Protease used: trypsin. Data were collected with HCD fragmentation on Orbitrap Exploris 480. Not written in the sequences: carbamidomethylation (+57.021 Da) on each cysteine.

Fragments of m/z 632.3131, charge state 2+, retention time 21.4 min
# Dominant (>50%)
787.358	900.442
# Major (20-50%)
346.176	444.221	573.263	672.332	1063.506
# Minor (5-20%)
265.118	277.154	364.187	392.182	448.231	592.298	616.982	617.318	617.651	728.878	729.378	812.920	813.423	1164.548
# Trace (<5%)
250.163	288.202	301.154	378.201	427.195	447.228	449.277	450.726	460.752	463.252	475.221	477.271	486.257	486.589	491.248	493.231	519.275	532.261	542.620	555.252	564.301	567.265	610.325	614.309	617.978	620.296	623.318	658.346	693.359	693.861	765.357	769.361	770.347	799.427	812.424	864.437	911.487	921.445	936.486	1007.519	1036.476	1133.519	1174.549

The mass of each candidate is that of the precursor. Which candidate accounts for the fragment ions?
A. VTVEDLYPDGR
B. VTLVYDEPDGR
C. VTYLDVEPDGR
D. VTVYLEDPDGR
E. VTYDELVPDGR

It is C, VTYLDVEPDGR. Totals of matched b and y ions: 4 for A, 5 for B, 12 for C, 5 for D and 7 for E.

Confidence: 99%
Assignments: int. TY = 265.118, int. YL = 277.154, b3-H2O+ = 346.176, b3+ = 364.187, int. TYL = 378.201, int. YLD = 392.182, y4-NH3+ = 427.195, y4+ = 444.221, a4+ = 449.277, y8++ = 450.726, b4+ = 477.271, int. YLDV = 491.248, int. TYLD = 493.231, y9++ = 532.261, y5-H2O+ = 555.252, a5+ = 564.301, y5+ = 573.263, b5+ = 592.298, y6+ = 672.332, y7+ = 787.358, y8+ = 900.442, y9+ = 1063.506, y10+ = 1164.548